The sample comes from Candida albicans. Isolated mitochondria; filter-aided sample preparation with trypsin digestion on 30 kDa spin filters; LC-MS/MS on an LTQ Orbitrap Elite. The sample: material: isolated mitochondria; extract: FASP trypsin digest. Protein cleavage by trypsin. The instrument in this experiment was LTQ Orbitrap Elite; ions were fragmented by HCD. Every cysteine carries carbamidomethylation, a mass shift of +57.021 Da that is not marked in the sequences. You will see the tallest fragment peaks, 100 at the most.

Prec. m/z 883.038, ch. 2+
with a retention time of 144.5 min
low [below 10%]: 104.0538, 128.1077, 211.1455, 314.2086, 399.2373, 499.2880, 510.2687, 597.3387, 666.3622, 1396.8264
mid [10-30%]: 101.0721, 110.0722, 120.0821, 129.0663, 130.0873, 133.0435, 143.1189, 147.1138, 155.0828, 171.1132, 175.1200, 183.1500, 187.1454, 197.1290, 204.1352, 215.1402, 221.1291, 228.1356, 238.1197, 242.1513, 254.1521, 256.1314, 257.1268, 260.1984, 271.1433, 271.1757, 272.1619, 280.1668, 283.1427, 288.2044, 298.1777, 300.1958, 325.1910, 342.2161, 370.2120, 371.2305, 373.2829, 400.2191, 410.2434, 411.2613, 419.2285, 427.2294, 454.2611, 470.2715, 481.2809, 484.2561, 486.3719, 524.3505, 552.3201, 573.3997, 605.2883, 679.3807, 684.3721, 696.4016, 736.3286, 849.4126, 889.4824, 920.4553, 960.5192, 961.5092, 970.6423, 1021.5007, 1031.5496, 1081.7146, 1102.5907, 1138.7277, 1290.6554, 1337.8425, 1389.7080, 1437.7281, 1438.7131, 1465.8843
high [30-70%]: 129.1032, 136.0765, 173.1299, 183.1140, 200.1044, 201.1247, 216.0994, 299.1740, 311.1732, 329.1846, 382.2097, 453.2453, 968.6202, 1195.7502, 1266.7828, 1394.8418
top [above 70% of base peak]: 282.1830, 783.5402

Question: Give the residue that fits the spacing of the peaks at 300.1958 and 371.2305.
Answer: Observed difference: 71.0347. Matching residue: alanine (A). Residue mass: 71.0371.

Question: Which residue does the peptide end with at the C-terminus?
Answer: It is lysine (K).

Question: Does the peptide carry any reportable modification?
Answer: No modifications to list.

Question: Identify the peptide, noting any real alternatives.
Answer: VTVAGAAGGIGQPLSLLLK
Chance of being right: 99%

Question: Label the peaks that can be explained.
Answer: 783.54 y7, 282.18 b3-H2O, 1195.75 y12, 201.12 b2, 968.62 y9, 183.11 b2-H2O, 1266.78 y13, 1394.84 y15, 129.10 y1-H2O, 173.13 a2, 329.18 TVAG internal, 299.17 IGQ internal, 200.10 AGA internal, 481.28 b6-H2O, 1138.73 y11, 228.14 VAG internal, 298.18 PLS internal, 573.40 y5, 147.11 y1, 260.20 y2, 524.35 PLSLL internal, 371.23 b4, 271.14 AGAA internal, 373.28 y3, 411.26 PLSL internal, 1465.88 y16, 254.15 TVA-H2O internal, 171.11 VA internal, 410.24 b5-H2O, 283.14 GQP internal, 101.07 immonium Q, 552.32 b7-H2O, 280.17 PLS-H2O internal, 183.15 PL-CO internal, 130.09 y1-NH3, 1081.71 y10, 300.20 b3, 272.16 TVA internal, 143.12 VA-CO internal, 486.37 y4, 129.07 AG internal, 257.13 GAAG internal, 684.37 b9, 666.36 b9-H2O, 499.29 b6, 211.15 PL internal, 314.21 LSL internal

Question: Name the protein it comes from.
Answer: Malate dehydrogenase (MDH1-3, Q5A5S6), residues 4 to 22.